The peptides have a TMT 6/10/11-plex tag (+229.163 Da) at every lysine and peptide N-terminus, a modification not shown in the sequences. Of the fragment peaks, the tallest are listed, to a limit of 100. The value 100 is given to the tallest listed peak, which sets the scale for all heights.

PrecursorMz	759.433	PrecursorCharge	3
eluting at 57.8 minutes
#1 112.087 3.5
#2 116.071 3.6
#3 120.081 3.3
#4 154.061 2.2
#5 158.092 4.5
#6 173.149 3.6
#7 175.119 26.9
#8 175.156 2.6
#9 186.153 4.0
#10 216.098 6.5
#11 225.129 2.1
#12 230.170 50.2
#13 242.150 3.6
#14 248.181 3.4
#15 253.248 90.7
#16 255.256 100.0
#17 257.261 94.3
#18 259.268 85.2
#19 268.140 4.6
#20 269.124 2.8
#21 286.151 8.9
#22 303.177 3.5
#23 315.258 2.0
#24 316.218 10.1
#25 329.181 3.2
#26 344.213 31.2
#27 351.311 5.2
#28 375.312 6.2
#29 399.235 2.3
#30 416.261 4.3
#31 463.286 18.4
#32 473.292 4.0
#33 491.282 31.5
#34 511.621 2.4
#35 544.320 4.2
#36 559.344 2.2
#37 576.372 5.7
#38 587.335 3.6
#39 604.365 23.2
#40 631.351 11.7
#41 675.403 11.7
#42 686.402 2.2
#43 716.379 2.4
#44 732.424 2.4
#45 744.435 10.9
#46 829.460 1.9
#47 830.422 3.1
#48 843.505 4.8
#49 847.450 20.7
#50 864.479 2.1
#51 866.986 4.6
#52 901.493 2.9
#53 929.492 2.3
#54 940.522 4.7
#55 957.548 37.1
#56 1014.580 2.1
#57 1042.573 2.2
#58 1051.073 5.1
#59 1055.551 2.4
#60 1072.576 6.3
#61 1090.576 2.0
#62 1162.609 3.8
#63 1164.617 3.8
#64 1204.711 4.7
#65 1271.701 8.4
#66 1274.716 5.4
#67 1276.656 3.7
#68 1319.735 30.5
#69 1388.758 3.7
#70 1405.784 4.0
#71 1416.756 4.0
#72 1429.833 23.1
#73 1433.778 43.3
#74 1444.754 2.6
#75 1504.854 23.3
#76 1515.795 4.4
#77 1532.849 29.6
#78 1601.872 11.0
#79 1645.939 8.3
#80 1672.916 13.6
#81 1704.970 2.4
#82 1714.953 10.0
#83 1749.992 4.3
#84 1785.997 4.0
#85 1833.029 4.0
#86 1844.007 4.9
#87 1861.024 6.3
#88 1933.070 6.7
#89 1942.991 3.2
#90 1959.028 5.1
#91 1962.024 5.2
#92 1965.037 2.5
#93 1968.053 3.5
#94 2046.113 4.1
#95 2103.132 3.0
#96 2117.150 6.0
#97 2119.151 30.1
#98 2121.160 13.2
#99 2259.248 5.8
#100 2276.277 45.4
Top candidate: NFLAGDKDNVISQIQR
Certainty: 0.99
Modified residues: only the fixed ones | Calculated mass: 2275.2690 Da | Intensity explained: 54% | Cleavages seen: 15 of 15 | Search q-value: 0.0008 | Protein match: Cupin type-1 domain-containing protein (KIW84_056125, A0A9D5AGJ1) | Species: Pisum sativum | Observed mass: 2275.277 Da | Order not fixed by the main ion series: none
Assigned peaks: y_1 (175.119) | y_2 (303.177) | y_3 (416.261) | y_4 (544.320) | y_5 (631.351) | y_6 (744.435) | y_7 (843.505) | y_8 (957.548) | y_9 (1072.576) | y_10 (1429.833) | y_12 (1601.872) | y_13 (1672.916) | y_14 (1785.997) | y_15 (1933.070) | b_1 (344.213) | b_2 (491.282) | b_3 (604.365) | b_4 (675.403) | b_5 (732.424) | b_6 (847.450) | b_7 (1204.711) | b_8 (1319.735) | b_9 (1433.778) | b_10 (1532.849) | b_11 (1645.939) | b_12^2 (866.986) | b_13 (1861.024) | y_1-NH3 (158.092) | y_2-NH3 (286.151) | y_3-NH3 (399.235) | y_8-NH3 (940.522) | y_9-NH3 (1055.551) | b_3-NH3 (587.335) | b_6-NH3 (830.422) | b_9-NH3 (1416.756) | b_12-H2O (1714.953) | b_13-NH3 (1844.007) | b_15-H2O^2 (1042.573) | a_1 (316.218) | a_2 (463.286) | a_3 (576.372) | a_9 (1405.784) | a_10 (1504.854) | a_13 (1833.029) | precursor (2276.277) | int(SQ) (216.098) | int(QI) (242.150) | int(ISQ) (329.181) | int(DK) (473.292) | int(KDNV) (686.402) | Imm-R-NH3 (112.087) | Imm-F (120.081) | intact tag (230.170)

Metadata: Sampled organism(s): Lathyrus oleraceus subsp. oleraceus. Digestion: trypsin. The mass spectrometer was Q Exactive.